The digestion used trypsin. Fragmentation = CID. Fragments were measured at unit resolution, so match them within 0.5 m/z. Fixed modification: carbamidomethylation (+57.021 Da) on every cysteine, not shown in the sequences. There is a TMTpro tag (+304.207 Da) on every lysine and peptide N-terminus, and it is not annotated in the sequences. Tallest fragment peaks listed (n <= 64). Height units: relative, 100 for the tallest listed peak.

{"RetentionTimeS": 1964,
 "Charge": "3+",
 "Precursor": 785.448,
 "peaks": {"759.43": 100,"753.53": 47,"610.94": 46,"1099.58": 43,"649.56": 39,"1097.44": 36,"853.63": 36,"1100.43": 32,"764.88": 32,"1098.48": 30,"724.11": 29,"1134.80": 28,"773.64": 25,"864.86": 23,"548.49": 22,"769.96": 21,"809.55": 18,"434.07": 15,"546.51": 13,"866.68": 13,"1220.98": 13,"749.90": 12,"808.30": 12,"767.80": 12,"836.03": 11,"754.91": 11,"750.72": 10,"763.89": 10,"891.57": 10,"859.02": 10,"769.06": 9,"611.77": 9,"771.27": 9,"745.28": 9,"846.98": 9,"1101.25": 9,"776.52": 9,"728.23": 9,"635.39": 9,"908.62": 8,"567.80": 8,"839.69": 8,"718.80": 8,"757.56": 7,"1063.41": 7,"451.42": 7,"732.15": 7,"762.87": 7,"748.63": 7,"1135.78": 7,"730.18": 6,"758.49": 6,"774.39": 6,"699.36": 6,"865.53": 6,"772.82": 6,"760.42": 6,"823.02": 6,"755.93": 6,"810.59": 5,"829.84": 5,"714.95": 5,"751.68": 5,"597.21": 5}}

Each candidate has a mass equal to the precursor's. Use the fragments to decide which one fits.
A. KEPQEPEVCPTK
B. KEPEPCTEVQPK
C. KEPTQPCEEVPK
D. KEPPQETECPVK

(A)
The b and y ions that match come to 15 for A, 8 for B, 8 for C and 6 for D.

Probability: 99%
What each peak is:
434.07	b2(2+)
451.42	y1
546.51	b4(2+)
610.94	b5(2+)
649.56	y3
724.11	b7(2+)
745.28	y10(2+)
773.64	b8(2+)
809.55	y4
810.59	y4 M+1
853.63	b9(2+)
866.68	b2
891.57	y5-NH3
908.62	y5
1134.80	y7
1135.78	y7 M+1
1220.98	b5